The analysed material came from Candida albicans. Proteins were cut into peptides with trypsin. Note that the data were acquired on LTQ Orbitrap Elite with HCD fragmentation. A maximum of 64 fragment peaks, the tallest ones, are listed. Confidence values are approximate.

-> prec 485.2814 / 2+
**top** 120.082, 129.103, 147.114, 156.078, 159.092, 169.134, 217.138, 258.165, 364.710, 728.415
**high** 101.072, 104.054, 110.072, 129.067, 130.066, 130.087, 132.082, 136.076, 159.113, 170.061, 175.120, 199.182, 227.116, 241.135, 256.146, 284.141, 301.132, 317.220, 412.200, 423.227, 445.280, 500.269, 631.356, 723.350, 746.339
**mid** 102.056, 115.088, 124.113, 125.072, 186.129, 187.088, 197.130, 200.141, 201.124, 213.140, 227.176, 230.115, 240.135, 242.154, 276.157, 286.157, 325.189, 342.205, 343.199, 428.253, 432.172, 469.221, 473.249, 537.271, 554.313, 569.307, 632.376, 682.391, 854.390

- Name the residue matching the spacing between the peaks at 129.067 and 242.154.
  The distance between the peaks is 113.087, which fits the residue mass of leucine or isoleucine (L/I), 113.084.

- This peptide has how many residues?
  9 residues long.

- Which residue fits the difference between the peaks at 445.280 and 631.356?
  gap=186.076; residue=tryptophan (W); residue mass=186.079

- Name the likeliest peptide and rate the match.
  1. GALPWQGLK (confidence 99%)

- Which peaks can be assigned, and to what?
  728.42: y6+, 159.09: W immonium, 364.71: y6++, 129.10: y1-H2O+, 147.11: y1+, 130.09: y1-NH3+, 101.07: a2+, 631.36: y5+, 445.28: y4+, 129.07: b2+, 412.20: internal PWQ, 317.22: y3+, 428.25: y4-NH3+, 469.22: internal PWQG, 242.15: b3+
Apparently also in the isolation window: IMWNFEK, charge 2, m/z 484.24; its peaks: 276.16: y2+, 423.23: y3+, 537.27: y4+, 723.35: y5+, 854.39: y6+